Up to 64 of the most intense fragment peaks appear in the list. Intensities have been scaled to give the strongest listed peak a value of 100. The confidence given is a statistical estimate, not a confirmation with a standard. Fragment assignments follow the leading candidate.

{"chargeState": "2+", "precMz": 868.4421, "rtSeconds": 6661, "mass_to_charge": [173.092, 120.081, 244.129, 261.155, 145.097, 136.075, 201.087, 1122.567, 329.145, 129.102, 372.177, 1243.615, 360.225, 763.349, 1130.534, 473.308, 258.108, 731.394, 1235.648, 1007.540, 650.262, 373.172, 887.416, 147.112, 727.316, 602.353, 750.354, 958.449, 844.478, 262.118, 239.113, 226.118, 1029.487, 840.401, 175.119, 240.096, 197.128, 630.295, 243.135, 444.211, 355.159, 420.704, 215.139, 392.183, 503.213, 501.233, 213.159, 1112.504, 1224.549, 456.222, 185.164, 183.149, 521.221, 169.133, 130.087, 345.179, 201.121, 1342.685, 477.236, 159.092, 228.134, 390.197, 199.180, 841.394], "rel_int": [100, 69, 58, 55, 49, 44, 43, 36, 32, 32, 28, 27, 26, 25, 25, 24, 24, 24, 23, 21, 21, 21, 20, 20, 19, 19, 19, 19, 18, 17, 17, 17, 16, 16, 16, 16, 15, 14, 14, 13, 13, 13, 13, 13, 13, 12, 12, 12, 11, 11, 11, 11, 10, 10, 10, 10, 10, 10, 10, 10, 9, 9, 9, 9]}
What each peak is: y1 at 147.112, y2 at 261.155, y3 at 360.225, y4 at 473.308, y5 at 602.353, y6 at 731.394, y7 at 844.478, y8 at 1007.540, y9 at 1122.567, y10 at 1235.648, b2 at 173.092, b3 at 244.129, b4 at 373.172, b5 at 501.233, y1-H2O at 129.102, y1-NH3 at 130.087, b3-H2O at 226.118, b4-H2O at 355.159, a2 at 145.097, a4 at 345.179, LV-CO internal at 185.164, AE internal at 201.087, LV internal at 213.159, LE-CO internal at 215.139, EQ-H2O internal at 240.096, LE internal at 243.135, EQ internal at 258.108, AEQ internal at 329.145, LEE internal at 372.177, IDY internal at 392.183, DYLE internal at 521.221, imm(Y) at 136.075
Sequence: TAAEQIDYLEELVNK
Probability correct: 99%
Alternative assignments: none
Chemical formula: C76H122N18O28
Monoisotopic mass: 1734.8676 Da
Intensity explained: 62%
Backbone bonds with an ion: 13 of 14
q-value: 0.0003

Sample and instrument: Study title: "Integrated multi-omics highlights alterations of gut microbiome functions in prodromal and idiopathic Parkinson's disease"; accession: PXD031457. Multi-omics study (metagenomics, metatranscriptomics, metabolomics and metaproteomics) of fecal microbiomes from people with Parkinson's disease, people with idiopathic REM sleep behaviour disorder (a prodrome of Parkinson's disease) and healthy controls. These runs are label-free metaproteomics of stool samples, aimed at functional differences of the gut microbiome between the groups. Fecal proteins reduced (DTT), alkylated (iodoacetamide), SP3 bead clean-up, trypsin digestion, two peptide elution fractions; nanoLC on Acclaim PepMap C18 coupled via TriVersa NanoMate to Q Exactive HF, full MS 350-1550 m/z at 120,000 resolution, label-free. Sample details: organism: human gut metagenome; material: feces. Peptides were generated by digestion with trypsin. MS instrument: Q Exactive HF.